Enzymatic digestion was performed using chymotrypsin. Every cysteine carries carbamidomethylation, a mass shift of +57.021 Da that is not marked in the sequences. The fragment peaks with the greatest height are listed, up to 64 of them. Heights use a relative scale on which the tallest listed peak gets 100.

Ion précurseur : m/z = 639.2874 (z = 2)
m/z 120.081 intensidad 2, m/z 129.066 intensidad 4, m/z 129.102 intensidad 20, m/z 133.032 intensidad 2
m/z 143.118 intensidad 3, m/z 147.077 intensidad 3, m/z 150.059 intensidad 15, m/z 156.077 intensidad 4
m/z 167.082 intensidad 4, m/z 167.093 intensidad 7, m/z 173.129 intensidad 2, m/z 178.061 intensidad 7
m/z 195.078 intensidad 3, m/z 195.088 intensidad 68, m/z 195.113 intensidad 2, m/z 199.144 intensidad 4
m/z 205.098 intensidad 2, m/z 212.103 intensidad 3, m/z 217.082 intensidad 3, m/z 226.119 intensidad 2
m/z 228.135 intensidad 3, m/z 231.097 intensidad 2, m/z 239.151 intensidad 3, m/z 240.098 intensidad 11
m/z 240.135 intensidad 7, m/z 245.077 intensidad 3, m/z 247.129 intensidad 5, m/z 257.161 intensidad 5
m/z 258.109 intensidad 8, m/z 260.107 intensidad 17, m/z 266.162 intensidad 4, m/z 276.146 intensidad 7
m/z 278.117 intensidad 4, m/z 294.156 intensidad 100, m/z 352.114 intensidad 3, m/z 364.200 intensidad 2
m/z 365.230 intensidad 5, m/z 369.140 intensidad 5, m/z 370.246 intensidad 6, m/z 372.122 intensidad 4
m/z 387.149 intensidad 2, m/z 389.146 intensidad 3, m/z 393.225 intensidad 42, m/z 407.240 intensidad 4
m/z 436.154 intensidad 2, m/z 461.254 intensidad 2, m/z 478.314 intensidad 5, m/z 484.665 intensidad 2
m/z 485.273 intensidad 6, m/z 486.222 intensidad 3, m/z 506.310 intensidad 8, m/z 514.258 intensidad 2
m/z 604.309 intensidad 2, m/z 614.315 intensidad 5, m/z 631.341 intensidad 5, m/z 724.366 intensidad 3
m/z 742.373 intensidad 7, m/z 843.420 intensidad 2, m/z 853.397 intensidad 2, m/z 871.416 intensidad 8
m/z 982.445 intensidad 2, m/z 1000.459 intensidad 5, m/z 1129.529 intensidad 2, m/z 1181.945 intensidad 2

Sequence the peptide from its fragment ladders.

The precursor sits at m/z 639.2874 with charge 2+, so the neutral mass is 1276.560 Da.

Start at 1.007 (a proton) and follow the b series from the N-terminus:
b2 257.161: +256.154 = possibly K + Q
b3 370.246: +113.085 = L/I
b4 485.273: +115.027 = D
b5 614.315: +129.042 = E
b6 742.373: +128.058 = Q
b7 871.416: +129.043 = E
b8 1000.459: +129.043 = E
The whole peptide (MH+ - H2O) lies 259.10 above the last b ion, matching possibly C(+57.02) + V, or M + Q

Result: <256.154>LDEQEE<259.10>, incomplete where a mass is shown. Mass does not tell L from I, so L stands for either.

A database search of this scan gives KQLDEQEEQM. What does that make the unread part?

- KQ: calculated 256.154, observed 256.154
- QM: calculated 259.099, observed 259.10
Whole peptide: calculated 1276.561 Da, measured 1276.560.

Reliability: almost certain, 99%
Matched peaks: 260.107 y2-H2O, 150.059 y1, 871.416 b7, 240.135 b2-NH3, 742.373 b6, 485.273 b4, 370.246 b3, 614.315 b5, 257.161 b2, 1000.459 b8, 278.117 y2, 389.146 y3-H2O, 239.151 b2-H2O, 724.366 b6-H2O, 843.420 a7, 982.445 b8-H2O